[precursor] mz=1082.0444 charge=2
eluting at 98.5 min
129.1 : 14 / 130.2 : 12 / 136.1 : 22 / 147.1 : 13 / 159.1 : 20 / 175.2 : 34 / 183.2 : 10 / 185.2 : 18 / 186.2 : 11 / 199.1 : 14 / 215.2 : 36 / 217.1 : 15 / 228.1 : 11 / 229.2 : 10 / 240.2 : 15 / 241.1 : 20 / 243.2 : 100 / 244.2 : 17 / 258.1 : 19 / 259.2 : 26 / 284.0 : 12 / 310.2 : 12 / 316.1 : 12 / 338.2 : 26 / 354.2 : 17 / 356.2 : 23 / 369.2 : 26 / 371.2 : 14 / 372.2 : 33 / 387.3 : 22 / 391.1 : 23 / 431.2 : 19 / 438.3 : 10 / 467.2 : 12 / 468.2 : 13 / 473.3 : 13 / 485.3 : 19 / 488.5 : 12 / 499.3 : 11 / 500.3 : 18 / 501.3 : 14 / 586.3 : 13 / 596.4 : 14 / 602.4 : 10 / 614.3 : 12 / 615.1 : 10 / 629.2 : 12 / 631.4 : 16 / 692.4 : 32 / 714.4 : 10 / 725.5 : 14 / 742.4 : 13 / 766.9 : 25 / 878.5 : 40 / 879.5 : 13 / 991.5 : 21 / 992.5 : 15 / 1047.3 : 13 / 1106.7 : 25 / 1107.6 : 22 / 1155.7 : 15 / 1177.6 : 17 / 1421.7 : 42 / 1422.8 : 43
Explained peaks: y1 +R 175.2, y3 +SE 391.1, y6 +STI 692.4, y8 +SV 878.5, y9 +I 991.5, y10 +D 1106.7, y11 +A 1177.6, y13 +PF 1421.7, b2 +EL 243.2, b3 +L 356.2, b4 +E 485.3, b5 +E 614.3, b6 +Q 742.4, b3-H2O 338.2, b4-H2O 467.2, b5-H2O 596.4, a2 215.2, a5 586.3, a6 714.4, y8 isotope 879.5, y9 isotope 992.5, y13 isotope 1422.8
Best candidate: ELLEEQPFADISVSTISER 99%
Modifications: none | Mass error: -0.0 ppm | Matched intensity: 47% | Bonds covered: 12 of 18 | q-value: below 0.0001

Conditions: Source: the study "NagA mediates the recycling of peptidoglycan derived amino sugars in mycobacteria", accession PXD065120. Species sampled: Mycolicibacterium smegmatis. Experimental condition: material: whole cells; medium: Middlebrook 7H9; time: mid-exponential phase (OD600 0.8); genotype: wild type. The protease here was trypsin. These spectra were measured on Orbitrap Fusion. Expect fragment mass errors of up to 0.5 m/z.